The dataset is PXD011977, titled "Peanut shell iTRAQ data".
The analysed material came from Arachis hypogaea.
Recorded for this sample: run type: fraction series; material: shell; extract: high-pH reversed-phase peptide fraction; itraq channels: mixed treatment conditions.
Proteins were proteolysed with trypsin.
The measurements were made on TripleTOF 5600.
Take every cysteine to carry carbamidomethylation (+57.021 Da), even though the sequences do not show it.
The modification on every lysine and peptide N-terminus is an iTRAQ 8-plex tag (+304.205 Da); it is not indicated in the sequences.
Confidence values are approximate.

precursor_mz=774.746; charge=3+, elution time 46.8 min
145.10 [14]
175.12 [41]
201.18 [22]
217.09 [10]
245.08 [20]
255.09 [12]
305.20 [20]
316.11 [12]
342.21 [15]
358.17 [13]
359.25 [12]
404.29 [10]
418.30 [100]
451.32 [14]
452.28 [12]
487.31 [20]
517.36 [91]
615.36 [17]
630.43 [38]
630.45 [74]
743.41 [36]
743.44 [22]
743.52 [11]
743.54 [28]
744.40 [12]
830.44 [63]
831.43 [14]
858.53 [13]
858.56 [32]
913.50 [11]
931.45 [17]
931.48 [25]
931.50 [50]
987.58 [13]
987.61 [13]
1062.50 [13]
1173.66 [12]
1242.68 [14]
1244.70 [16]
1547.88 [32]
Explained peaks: y1 = 175.12 | y3 = 359.25 | y4 = 487.31 | y5 = 615.36 | y7 = 743.41 | y8 = 830.44 | y9 = 931.50 | b1 = 418.30 | b2 = 517.36 | b3 = 630.45 | b4 = 743.54 | b5 = 858.56 | b6 = 987.61 | b8 = 1173.66 | y9-H2O = 913.50 | b9-H2O = 1242.68 | int ILD = 342.21
Best candidate: IVILDEADSMTSGAQQALR (confidence 0.99)
Formula: C91[13C]7H168N27[15N]O34S | Calculated monoisotopic mass: 2321.2204 Da | Explained intensity: 62% | Backbone bonds with an ion: 14 of 18 | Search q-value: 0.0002 | Residues whose order the peaks leave open: A7-D8, S9-M10, G13-A14, A17-L18